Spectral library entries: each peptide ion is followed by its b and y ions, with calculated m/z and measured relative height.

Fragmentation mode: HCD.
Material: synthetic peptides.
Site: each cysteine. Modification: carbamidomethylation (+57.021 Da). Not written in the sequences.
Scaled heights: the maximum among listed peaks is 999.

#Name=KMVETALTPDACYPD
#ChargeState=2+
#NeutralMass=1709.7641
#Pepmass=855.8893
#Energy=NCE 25
231.10 999 <y2>
359.21 16 <b3>
394.16 142 <y3>
488.25 14 <b4>
554.19 19 <y4>
589.30 16 <b5>
659.31 41 <b12(2+)>
660.34 40 <b6>
740.84 29 <b13(2+)>
773.42 164 <b7>
837.31 215 <y7>
874.47 338 <b8>
938.36 105 <y8>
1051.44 14 <y9>
1086.55 26 <b10>
1157.59 53 <b11>
1317.62 79 <b12>
1480.68 186 <b13>

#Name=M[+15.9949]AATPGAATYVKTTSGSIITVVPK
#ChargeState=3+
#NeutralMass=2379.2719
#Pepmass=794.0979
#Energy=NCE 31
147.11 150 <y1>
219.08 854 <b2>
244.17 999 <y2>
290.12 492 <b3>
343.23 241 <y3>
391.16 314 <b4>
442.30 29 <y4>
543.35 75 <y5>
656.43 29 <y6>
847.49 34 <y16(2+)>
883.01 32 <y17(2+)>
913.57 63 <y9>
918.53 28 <y18(2+)>
947.04 62 <y19(2+)>
995.56 819 <y20(2+)>
1000.60 84 <y10>
1046.09 192 <y21(2+)>
1081.61 169 <y22(2+)>
1101.65 126 <y11>
1117.13 52 <y23(2+)>
1202.70 196 <y12>
1330.79 157 <y13>
1429.86 107 <y14>

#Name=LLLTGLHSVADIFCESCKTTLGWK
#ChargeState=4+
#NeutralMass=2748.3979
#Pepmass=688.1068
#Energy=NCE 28
147.11 21 <y1>
227.18 261 <b2>
340.26 21 <b3>
390.21 26 <y3>
685.32 35 <y11(2+)>
713.67 36 <y18(3+)>
758.85 30 <y12(2+)>
770.37 93 <y20(3+)>
804.06 308 <y21(3+)>
815.39 32 <y13(2+)>
841.75 999 <y22(3+)>
879.45 186 <y23(3+)>
908.42 45 <y15(2+)>
957.96 32 <y16(2+)>
1001.47 59 <y17(2+)>
1070.00 40 <y18(2+)>

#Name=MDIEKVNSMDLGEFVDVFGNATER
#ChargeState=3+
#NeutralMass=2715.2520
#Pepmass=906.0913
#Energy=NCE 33
175.12 244 <y1>
247.07 239 <b2>
304.16 63 <y2>
360.16 123 <b3>
405.21 107 <y3>
459.22 40 <b8(2+)>
476.25 120 <y4>
489.20 126 <b4>
582.26 126 <b10(2+)>
590.29 152 <y5>
617.30 58 <b5>
647.31 807 <y6>
667.31 35 <b12(2+)>
716.36 178 <b6>
731.83 44 <b13(2+)>
794.38 985 <y7>
805.37 49 <b14(2+)>
830.41 106 <b7>
893.45 422 <y8>
900.42 39 <y16(2+)>
917.44 125 <b8>
1008.47 999 <y9>
1107.54 417 <y10>
1163.51 204 <b10>
1254.61 185 <y11>
1276.59 71 <b11>
1383.65 55 <y12>
1440.68 104 <y13>
1462.66 130 <b13>

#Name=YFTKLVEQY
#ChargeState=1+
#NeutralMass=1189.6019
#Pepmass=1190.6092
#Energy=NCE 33
182.08 21 <y1>
310.14 43 <y2>
311.14 377 <b2>
412.19 314 <b3>
439.18 16 <y3>
540.28 234 <b4>
653.37 999 <b5>
752.43 526 <b6>
779.43 115 <y6>
880.48 80 <y7>
881.48 224 <b7>
1009.54 82 <b8>
1027.55 36 <y8>

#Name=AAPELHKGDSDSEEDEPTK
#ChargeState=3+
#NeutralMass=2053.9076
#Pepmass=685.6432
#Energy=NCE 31
143.08 282 <b2>
147.11 99 <y1>
240.13 28 <b3>
248.16 40 <y2>
345.21 370 <y3>
369.18 40 <b4>
460.24 28 <b9(2+)>
467.70 20 <y8(2+)>
474.26 181 <y4>
561.26 31 <b11(2+)>
589.28 175 <y5>
669.30 22 <b13(2+)>
718.33 213 <y6>
718.80 152 <y13(2+)>
787.33 311 <y14(2+)>
791.34 30 <b15(2+)>
843.88 429 <y15(2+)>
847.37 108 <y7>
855.86 30 <b16(2+)>
908.40 256 <y16(2+)>
934.40 184 <y8>
956.92 999 <y17(2+)>
1049.43 60 <y9>
1136.46 79 <y10>
1251.49 21 <y11>
1308.51 170 <y12>
1436.60 47 <y13>

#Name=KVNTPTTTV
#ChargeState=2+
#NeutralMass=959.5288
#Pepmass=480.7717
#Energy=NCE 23
118.09 539 <y1>
219.13 862 <y2>
228.17 35 <b2>
270.66 12 <b5(2+)>
320.18 111 <y3>
321.18 21 <b6(2+)>
342.21 90 <b3>
421.23 23 <y4>
422.23 51 <b8(2+)>
443.26 304 <b4>
518.28 440 <y5>
540.31 19 <b5>
619.33 100 <y6>
641.36 296 <b6>
733.37 23 <y7>
742.41 981 <b7>
843.46 999 <b8>

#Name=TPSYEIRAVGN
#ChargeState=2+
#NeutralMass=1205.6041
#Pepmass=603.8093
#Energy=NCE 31
133.06 94 <y1>
190.08 75 <y2>
199.11 294 <b2>
286.14 75 <b3>
289.15 21 <y3>
360.19 17 <y4>
449.20 33 <b4>
459.74 74 <b8(2+)>
461.24 18 <y8(2+)>
509.27 54 <b9(2+)>
516.29 127 <y5>
537.78 37 <b10(2+)>
553.29 487 <y10(2+)>
578.25 33 <b5>
629.37 254 <y6>
758.42 427 <y7>
847.43 34 <b7>
918.47 42 <b8>
921.48 505 <y8>
1008.51 999 <y9>
1017.54 64 <b9>
1074.56 25 <b10>
1105.56 85 <y10>

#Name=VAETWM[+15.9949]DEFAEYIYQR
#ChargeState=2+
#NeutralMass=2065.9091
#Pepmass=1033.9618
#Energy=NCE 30
171.11 331 <b2>
175.12 388 <y1>
300.16 99 <b3>
303.18 182 <y2>
401.20 97 <b4>
466.24 999 <y3>
579.32 407 <y4>
742.39 549 <y5>
871.43 505 <y6>
942.47 666 <y7>
1089.54 551 <y8>
1218.58 298 <y9>
1333.61 533 <y10>
1480.64 327 <y11>

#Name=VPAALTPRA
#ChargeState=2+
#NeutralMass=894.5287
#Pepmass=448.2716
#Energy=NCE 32
197.13 122 <b2>
246.16 4 <y2>
268.17 54 <b3>
339.20 35 <b4>
343.21 100 <y3>
350.21 2 <y7(2+)>
398.74 905 <y8(2+)>
444.26 246 <y4>
452.29 5 <b5>
557.34 341 <y5>
628.38 819 <y6>
699.41 999 <y7>
796.47 234 <y8>

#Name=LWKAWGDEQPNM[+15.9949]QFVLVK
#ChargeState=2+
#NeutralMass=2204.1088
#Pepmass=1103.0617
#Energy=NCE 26
147.11 129 <y1>
246.18 208 <y2>
300.17 377 <b2>
359.27 164 <y3>
428.27 88 <b3>
458.33 95 <y4>
499.30 405 <b4>
605.40 104 <y5>
685.38 300 <b5>
742.40 79 <b6>
857.43 239 <b7>
874.40 103 <b14(2+)>
923.93 291 <b15(2+)>
953.48 999 <y16(2+)>
980.47 256 <b16(2+)>
986.47 124 <b8>
1030.01 153 <b17(2+)>
1046.52 132 <y17(2+)>
1091.59 717 <y9>
1114.53 509 <b9>
1219.65 173 <y10>
1348.69 273 <y11>
1463.72 156 <y12>
1520.74 762 <y13>
1706.82 513 <y14>
1777.86 381 <y15>
1846.86 193 <b15>

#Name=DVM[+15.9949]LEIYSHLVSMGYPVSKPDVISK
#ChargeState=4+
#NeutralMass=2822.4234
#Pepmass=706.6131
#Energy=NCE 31
147.11 203 <y1>
215.10 356 <b2>
234.14 205 <y2>
347.23 49 <y3>
362.14 563 <b3>
446.30 60 <y4>
475.22 81 <b4>
535.32 999 <y10(2+)>
616.85 74 <y11(2+)>
645.36 120 <y12(2+)>
648.68 113 <y18(3+)>
658.38 395 <y6>
703.03 159 <y19(3+)>
710.88 51 <y13(2+)>
740.73 224 <y20(3+)>
754.39 297 <y14(2+)>
783.74 290 <y21(3+)>
803.93 138 <y15(2+)>
821.44 374 <y22(3+)>
860.47 122 <y16(2+)>
870.45 191 <y23(3+)>
873.50 289 <y8>
1054.05 116 <y19(2+)>
1069.63 522 <y10>

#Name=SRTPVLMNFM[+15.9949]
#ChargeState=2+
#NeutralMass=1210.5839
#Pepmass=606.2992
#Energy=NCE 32
166.05 999 <y1>
244.14 81 <b2>
313.12 865 <y2>
327.70 29 <b6(2+)>
345.19 116 <b3>
393.22 29 <b7(2+)>
427.16 135 <y3>
442.24 8 <b4>
450.24 24 <b8(2+)>
523.78 57 <b9(2+)>
541.31 507 <b5>
558.21 83 <y4>
654.39 823 <b6>
671.29 39 <y5>
785.43 627 <b7>
867.41 12 <y7>
899.48 956 <b8>
1046.55 216 <b9>

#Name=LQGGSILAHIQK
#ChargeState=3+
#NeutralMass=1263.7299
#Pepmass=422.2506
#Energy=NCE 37
147.11 430 <y1>
242.15 522 <b2>
263.16 157 <y4(2+)>
275.17 451 <y2>
298.68 63 <y5(2+)>
355.22 200 <y6(2+)>
388.26 677 <y3>
455.28 42 <y8(2+)>
525.31 620 <y4>
596.35 999 <y5>
709.44 854 <y6>
822.52 91 <y7>
877.49 38 <b9>
909.55 36 <y8>